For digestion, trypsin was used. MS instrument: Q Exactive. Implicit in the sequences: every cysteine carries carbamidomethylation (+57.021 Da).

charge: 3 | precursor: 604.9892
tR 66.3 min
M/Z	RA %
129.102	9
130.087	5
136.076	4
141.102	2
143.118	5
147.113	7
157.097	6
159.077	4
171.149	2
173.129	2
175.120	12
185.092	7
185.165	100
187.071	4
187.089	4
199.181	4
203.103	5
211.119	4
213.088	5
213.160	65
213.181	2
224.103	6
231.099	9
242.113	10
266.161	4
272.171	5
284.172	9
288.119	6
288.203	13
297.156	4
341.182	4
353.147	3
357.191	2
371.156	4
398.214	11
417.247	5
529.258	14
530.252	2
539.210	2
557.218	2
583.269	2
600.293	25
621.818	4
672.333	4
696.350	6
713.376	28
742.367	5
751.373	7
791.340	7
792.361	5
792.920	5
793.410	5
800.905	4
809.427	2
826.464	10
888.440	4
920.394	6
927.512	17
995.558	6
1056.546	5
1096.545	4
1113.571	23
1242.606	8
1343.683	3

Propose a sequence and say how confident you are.
VLVGTTEGETILAMNHK
Confidence: 0.99

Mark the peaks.
y1-H2O: 129.10
y1-NH3: 130.09
y1: 147.11
int. VG: 157.10
int. GT: 159.08
int. TT-H2O: 185.09
a2: 185.17
int. EG: 187.07
int. TT: 203.10
int. TE-H2O: 213.09
b2: 213.16
int. TE: 231.10
y2-H2O: 266.16
y2: 284.17
int. TEG: 288.12
y6²⁺: 357.19
y3: 398.21
y4: 529.26
y5-NH3: 583.27
y5: 600.29
y11²⁺: 621.82
y12²⁺: 672.33
y6-NH3: 696.35
y6: 713.38
y14-H2O²⁺: 742.37
y14²⁺: 751.37
y15²⁺: 800.91
y7-NH3: 809.43
y7: 826.46
y8: 927.51
y9: 1056.55
y10-NH3: 1096.55
y10: 1113.57
y11: 1242.61
y12: 1343.68

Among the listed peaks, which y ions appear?
y1, y2, y3, y4, y5, y6, y7, y8, y9, y10, y11, y12, y14 and y15.